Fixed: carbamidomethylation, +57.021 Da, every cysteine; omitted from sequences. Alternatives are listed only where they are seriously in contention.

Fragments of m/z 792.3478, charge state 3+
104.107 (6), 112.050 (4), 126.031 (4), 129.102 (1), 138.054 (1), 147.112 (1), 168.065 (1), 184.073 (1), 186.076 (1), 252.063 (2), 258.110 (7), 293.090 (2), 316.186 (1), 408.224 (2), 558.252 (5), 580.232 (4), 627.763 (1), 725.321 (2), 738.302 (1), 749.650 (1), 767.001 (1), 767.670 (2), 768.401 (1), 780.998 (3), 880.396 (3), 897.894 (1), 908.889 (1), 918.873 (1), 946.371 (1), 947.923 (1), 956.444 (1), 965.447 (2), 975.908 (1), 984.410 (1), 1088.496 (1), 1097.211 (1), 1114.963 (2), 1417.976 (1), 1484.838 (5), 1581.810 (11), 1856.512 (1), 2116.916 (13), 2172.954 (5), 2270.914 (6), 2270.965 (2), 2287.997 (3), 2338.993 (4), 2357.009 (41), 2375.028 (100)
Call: SNDEAVKELTENNSPVSDFNK with a calcium ion in place of two protons (+37.947 Da); the site is not settled
Reliability: low
Fragment ions: 2375.028 = p, 580.232 = y10^2, 2287.997 = y20, 880.396 = y15^2, 1114.963 = b20^2, 2270.965 = y20-NH3, 725.321 = y19^3, 965.447 = y17^2, 408.224 = y3, 984.410 = b18^2, 956.444 = y17-H2O^2, 147.112 = y1, 129.102 = y1-H2O, 184.073 = b2-H2O

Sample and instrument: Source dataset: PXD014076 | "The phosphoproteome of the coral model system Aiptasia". The sample originates from Exaiptasia diaphana. The proteins had been digested by trypsin. Charge deconvolution was applied to those fragments whose charge was readable.